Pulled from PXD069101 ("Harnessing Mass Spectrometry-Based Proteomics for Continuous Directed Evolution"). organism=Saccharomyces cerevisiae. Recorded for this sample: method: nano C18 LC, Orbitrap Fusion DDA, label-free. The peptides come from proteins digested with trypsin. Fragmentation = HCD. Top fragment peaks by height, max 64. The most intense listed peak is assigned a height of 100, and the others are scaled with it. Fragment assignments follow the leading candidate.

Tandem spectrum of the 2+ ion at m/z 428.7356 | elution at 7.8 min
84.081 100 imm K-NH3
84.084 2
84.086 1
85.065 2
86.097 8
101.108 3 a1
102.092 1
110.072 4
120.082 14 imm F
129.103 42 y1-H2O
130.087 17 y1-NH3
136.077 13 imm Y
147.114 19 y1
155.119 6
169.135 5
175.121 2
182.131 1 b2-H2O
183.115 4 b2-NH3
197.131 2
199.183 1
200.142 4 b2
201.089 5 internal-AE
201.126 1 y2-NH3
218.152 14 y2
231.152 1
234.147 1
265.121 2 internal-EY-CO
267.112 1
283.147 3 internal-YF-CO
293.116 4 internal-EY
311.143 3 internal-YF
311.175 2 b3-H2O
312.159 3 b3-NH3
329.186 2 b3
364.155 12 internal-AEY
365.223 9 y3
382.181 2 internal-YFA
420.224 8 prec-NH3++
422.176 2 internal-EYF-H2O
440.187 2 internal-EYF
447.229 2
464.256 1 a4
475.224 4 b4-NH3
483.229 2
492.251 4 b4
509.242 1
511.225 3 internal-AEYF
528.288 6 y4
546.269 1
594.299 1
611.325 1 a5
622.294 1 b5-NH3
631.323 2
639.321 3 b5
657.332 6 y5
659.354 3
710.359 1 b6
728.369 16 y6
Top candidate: KAEYFAK (99%)
Chemical formula: C41H61N9O11; Monoisotopic mass: 855.4491 Da; Share of listed intensity explained: 87%; Backbone bonds with an ion: 6 of 6; Organism: Saccharomyces cerevisiae; Observed mass: 855.457 Da; Order taken from the database: none